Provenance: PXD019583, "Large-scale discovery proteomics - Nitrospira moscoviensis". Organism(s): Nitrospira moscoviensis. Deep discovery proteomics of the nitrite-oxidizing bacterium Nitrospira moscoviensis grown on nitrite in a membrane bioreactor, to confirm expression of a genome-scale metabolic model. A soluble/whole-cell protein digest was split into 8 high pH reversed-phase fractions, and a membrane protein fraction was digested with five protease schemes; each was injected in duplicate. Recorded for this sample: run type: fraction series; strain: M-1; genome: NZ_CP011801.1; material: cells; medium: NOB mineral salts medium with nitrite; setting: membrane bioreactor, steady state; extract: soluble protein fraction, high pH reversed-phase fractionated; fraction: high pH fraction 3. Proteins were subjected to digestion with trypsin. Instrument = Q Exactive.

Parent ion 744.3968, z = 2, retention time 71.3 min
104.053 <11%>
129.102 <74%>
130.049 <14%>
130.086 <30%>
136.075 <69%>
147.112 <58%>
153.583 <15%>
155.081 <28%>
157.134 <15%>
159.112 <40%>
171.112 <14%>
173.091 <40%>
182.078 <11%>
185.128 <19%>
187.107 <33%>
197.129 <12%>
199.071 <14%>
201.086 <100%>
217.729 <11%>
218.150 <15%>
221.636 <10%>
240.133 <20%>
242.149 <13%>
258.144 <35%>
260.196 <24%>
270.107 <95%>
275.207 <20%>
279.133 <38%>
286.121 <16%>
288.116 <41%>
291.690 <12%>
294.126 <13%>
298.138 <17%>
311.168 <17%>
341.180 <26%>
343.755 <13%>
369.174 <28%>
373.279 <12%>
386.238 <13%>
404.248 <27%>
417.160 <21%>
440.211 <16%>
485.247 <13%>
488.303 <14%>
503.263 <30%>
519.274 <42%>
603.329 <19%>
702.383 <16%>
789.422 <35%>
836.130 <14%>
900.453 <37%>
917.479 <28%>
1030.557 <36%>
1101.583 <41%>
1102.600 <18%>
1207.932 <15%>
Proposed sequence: AESVALQSVDDIIK 0.99
Mods: none | Formula: C64H110N16O24 | Precursor mass error: -5.9 ppm | Explained intensity: 51% | Bond coverage: 10 of 13 | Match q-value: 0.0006 | Protein: Serine/threonine-protein kinase RsbT (rsbT, A0A0K2GEQ4) | Protein positions: 6-19 | Precursor neutral mass: 1486.779 Da | Residues the ladder does not order: A1-E2, V4-A5, S8-V9
Marked peaks:
* 129.10 = y1-H2O
* 130.09 = y1-NH3
* 147.11 = y1
* 173.09 = a2
* 201.09 = b2
* 240.13 = internal SVA-H2O
* 258.14 = internal SVA
* 260.20 = y2
* 270.11 = b3-H2O
* 288.12 = b3
* 369.17 = b4-H2O
* 373.28 = y3
* 417.16 = internal SVDD
* 440.21 = b5-H2O
* 488.30 = y4
* 603.33 = y5
* 789.42 = y7
* 900.45 = y8-NH3
* 917.48 = y8
* 1030.56 = y9